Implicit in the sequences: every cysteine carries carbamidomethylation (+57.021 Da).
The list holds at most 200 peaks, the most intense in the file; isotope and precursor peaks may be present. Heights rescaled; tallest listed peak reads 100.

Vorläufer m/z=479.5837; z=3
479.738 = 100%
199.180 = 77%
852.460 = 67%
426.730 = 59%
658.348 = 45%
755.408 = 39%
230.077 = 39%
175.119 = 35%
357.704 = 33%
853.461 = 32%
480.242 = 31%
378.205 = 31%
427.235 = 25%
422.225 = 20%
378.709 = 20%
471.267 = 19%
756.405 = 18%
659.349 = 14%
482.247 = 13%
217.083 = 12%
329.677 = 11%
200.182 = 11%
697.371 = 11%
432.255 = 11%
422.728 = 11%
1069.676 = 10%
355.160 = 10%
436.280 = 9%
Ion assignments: y1 +R at 175.119 | y3 +KE at 432.255 | y5 +PE at 658.348 | y5^2+ at 329.677 | y6 +P at 755.408 | y6^2+ at 378.205 | y7 +P at 852.460 | y7^2+ at 426.730 | y8-18^2+ at 482.247 | a2 at 199.180 | internal-ND at 230.077 | a2 M+1 at 200.182 | y6^2+ M+1 at 378.709 | y7^2+ M+1 at 427.235 | y5 M+1 at 659.349 | y6 M+1 at 756.405 | y7 M+1 at 853.461
Possible peptides:
1. LINDEPPPEKER (high, 90%)
Molecular formula: C62H101N17O22 | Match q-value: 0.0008 | Taxon: Cupriavidus metallidurans | Measured neutral mass: 1435.729 Da | Termini: one end was not made by the enzyme

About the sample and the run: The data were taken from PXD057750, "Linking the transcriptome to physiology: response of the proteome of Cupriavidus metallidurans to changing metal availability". Sample source (organism): Cupriavidus metallidurans CH34. Experimental condition: medium: Tris-buffered mineral salt medium with sodium gluconate. Peptides were produced with trypsin as the protease. Instrument: Orbitrap Exploris 480 (fragmentation by HCD).